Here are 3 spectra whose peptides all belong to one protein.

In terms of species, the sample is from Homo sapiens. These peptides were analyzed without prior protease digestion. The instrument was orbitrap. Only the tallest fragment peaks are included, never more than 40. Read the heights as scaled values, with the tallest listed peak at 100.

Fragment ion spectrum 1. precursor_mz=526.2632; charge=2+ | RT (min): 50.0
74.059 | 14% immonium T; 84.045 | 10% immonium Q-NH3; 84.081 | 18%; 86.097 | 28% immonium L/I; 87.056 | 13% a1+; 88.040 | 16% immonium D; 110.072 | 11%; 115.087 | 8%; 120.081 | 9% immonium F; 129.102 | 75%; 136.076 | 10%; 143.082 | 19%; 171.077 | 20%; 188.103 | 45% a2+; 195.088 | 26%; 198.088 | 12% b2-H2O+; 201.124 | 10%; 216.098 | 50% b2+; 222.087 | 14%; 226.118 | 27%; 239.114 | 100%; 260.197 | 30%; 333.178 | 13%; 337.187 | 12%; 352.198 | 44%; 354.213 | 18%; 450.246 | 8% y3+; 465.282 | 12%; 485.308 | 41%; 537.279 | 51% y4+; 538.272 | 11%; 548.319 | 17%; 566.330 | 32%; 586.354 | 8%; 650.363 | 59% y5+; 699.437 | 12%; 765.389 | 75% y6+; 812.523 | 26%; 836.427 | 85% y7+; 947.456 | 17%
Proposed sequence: NTADISQRF
Posterior probability: 99%
Next best: none in contention
Likely interfering peptide: THILTPQKL, 2+, precursor 525.82. Ions: 239.114: b2+, 260.197: y2+, 352.198: b3+, 465.282: b4+, 485.308: y4+, 566.330: b5+, 586.354: y5+, 699.437: y6+, 812.523: y7+

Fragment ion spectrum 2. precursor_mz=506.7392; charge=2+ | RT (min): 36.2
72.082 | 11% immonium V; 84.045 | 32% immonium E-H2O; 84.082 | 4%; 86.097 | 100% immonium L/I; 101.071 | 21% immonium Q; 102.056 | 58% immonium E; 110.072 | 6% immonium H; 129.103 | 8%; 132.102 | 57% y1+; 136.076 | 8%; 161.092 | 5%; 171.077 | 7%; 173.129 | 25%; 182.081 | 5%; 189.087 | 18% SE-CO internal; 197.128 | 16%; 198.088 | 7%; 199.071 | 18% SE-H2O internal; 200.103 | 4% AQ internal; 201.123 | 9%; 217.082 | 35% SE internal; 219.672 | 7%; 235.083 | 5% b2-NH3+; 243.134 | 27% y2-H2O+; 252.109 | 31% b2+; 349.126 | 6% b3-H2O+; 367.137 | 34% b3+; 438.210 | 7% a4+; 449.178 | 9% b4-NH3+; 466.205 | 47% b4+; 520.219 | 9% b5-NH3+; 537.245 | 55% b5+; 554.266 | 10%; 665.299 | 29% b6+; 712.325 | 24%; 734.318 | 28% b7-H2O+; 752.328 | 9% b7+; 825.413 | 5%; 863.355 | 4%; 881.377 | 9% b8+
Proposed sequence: NHDVAQSEI
Posterior probability: 99%
Next best: none in contention

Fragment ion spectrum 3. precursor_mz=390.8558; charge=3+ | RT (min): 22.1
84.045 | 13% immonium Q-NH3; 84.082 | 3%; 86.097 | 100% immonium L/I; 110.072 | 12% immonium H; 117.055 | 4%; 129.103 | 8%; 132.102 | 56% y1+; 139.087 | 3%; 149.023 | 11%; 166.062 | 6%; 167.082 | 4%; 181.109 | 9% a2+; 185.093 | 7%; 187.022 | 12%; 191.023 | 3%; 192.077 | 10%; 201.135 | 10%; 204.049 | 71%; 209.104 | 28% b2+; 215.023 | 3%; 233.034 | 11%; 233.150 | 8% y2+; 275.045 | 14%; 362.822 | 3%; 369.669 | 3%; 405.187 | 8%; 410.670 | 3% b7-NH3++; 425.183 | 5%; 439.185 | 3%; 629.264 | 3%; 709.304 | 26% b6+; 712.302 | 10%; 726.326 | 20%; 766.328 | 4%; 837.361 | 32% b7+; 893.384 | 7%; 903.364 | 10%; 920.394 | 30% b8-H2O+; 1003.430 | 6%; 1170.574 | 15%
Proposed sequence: AHDRDNQTTL
Posterior probability: 99%
Next best: none in contention

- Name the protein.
  Probable E3 ubiquitin-protein ligase HERC1 (HERC1, Q15751).